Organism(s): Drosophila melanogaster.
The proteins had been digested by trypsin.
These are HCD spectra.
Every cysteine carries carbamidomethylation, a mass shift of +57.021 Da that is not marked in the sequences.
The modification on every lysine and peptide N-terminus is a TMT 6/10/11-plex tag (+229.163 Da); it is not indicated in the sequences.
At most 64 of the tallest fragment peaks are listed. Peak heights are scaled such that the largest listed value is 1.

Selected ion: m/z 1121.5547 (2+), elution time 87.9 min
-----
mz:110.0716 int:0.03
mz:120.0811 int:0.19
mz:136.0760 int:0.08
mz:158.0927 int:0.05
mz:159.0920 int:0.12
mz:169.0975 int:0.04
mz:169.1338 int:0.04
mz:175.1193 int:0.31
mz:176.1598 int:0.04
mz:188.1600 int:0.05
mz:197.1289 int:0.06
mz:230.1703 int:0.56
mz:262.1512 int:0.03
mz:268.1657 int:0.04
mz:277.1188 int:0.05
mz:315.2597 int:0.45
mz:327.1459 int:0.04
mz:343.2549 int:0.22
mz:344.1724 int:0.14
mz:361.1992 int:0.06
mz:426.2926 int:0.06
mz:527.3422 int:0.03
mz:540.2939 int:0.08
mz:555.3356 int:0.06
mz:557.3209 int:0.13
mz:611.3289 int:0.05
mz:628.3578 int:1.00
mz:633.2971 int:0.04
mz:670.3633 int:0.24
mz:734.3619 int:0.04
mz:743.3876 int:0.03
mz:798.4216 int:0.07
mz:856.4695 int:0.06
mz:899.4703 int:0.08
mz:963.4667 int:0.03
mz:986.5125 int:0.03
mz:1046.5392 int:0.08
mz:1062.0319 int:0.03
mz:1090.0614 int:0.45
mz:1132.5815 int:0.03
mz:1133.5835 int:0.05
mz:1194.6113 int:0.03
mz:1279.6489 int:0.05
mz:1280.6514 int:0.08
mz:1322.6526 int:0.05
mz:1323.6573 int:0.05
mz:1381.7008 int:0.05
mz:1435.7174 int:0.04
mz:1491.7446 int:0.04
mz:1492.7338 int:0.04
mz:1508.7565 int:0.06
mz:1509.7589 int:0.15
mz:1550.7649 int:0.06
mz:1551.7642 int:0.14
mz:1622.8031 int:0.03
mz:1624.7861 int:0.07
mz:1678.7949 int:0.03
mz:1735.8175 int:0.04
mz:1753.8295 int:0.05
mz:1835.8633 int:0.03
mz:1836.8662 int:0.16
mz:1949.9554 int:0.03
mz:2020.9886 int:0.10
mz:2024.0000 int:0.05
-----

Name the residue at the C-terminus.
Arginine [R].

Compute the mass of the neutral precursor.
That works out to 2241.095 Da: (m/z − 1.00728) × 2.

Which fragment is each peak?
120.0811: imm. F, 158.0927: y1-NH3, 159.0920: imm. W, 169.0975: internal AP, 169.1338: internal PV-CO, 175.1193: y1, 197.1289: internal PV, 230.1703: whole tag, 268.1657: internal APV, 277.1188: internal FE, 315.2597: a1, 343.2549: b1, 344.1724: y2-NH3, 361.1992: y2, 426.2926: b2-CH4SO, 540.2939: y4-NH3, 555.3356: b3-CH4SO, 557.3209: y4, 611.3289: y5-NH3, 628.3578: y5, 670.3633: b4-CH4SO, 734.3619: b4, 743.3876: y6, 798.4216: b5-CH4SO, 856.4695: y7, 899.4703: b6-CH4SO, 963.4667: b6, 1046.5392: b7-CH4SO, 1132.5815: y9, 1279.6489: y10, 1280.6514: y10 isotope, 1322.6526: b9-CH4SO, 1323.6573: b9-CH4SO isotope, 1508.7565: y12, 1550.7649: b11-CH4SO, 1835.8633: y15-CH4SO

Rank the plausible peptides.
IM[Oxidation]EDQTFFELDAPVWR
Match probability: 99%

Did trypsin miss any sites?
No, none.

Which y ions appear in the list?
y1, y2, y4, y5, y6, y7, y9, y10 and y12.